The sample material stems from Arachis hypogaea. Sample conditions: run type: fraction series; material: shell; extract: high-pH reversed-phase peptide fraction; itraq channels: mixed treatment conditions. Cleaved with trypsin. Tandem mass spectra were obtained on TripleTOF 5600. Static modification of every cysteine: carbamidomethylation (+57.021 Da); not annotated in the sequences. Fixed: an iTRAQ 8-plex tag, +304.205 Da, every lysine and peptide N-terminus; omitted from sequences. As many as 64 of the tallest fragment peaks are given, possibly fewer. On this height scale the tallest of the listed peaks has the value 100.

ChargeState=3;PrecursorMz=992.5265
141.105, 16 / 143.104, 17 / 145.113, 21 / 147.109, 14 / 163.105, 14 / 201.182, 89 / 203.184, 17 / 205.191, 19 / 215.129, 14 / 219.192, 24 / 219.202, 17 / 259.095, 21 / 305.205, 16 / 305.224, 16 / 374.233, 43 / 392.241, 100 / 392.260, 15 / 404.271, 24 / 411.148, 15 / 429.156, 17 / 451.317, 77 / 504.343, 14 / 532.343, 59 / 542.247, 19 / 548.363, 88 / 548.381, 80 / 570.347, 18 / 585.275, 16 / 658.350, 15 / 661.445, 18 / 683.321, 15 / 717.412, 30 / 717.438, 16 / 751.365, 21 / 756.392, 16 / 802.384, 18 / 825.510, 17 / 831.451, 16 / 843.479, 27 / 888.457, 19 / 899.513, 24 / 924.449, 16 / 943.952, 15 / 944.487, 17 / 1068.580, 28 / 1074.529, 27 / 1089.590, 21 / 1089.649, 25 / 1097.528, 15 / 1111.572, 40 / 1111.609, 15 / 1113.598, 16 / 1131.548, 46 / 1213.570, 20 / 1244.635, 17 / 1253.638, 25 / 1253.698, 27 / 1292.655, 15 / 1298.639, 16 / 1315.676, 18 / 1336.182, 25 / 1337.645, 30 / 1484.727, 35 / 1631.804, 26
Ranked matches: unassigned
Observed mass: 2974.558 Da